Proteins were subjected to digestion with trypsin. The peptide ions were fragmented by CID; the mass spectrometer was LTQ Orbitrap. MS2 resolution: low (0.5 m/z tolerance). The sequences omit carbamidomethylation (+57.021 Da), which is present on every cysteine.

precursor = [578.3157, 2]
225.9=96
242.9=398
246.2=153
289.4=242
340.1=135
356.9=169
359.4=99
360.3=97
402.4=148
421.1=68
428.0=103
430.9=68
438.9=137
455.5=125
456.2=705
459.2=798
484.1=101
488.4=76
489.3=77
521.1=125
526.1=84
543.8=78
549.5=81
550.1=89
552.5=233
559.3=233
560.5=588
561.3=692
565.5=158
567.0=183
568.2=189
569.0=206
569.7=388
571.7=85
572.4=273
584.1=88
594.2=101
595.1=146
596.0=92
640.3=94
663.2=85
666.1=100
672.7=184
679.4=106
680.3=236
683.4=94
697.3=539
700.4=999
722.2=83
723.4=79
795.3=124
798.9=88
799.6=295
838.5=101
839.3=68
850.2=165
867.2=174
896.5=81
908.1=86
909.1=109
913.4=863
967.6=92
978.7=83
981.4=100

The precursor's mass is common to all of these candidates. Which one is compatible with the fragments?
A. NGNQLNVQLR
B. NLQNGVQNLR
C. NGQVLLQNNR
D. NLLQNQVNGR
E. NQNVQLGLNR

(E)
Count of matched b and y ions: 2 for A, 3 for B, 4 for C, 2 for D and 15 for E.

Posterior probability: 0.99
What each peak is: 700.4 y6, 913.4 y8, 459.2 y4, 456.2 b4, 697.3 b6, 242.9 b2, 569.7 prec-H2O++, 799.6 y7, 572.4 y5, 680.3 b6-NH3, 356.9 b3, 402.4 y3, 340.1 b3-NH3, 679.4 b6-H2O, 981.4 b9, 225.9 b2-NH3, 584.1 b5, 896.5 y8-NH3